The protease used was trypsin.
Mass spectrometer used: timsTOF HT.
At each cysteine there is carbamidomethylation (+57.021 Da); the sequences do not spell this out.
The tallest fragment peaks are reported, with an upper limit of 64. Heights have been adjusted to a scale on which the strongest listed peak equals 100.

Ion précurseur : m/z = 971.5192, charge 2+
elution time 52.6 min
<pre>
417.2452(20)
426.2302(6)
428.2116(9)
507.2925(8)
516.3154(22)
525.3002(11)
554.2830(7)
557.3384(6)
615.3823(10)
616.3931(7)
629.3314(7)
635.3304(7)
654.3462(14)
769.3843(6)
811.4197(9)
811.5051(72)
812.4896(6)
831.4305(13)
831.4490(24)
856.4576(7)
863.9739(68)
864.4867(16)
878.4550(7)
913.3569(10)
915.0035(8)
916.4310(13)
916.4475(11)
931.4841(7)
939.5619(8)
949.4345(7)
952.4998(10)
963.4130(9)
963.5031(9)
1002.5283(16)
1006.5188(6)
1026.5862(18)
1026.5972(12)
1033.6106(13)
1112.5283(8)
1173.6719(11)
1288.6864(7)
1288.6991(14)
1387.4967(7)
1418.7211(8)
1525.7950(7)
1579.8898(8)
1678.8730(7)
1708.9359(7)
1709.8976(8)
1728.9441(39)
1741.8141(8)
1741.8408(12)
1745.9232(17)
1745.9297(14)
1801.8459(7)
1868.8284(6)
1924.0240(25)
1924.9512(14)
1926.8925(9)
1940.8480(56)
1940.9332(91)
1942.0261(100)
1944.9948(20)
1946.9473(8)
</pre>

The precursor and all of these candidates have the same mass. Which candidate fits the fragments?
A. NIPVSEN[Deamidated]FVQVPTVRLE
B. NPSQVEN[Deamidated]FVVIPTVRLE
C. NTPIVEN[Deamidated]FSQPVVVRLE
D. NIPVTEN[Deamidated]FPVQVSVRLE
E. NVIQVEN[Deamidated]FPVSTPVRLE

C, that is, NTPIVEN[Deamidated]FSQPVVVRLE. Match counts for b and y ions: 3 for A, 3 for B, 15 for C, 10 for D and 4 for E.

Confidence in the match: 99%
Assignments: 417.2452 y3, 516.3154 y4, 615.3823 y5, 811.5051 y7, 939.5619 y8, 1026.5972 y9, 1173.6719 y10, 1288.6864 y11, 863.9739 y15^2, 426.2302 b4, 525.3002 b5, 654.3462 b6, 769.3843 b7, 916.4475 b8, 1525.7950 b14, 1708.9359 y15-H2O, 1709.8976 y15-NH3, 507.2925 b5-H2O, 1942.0261 precursor, 554.2830 internal-PIVEN[Deamidated]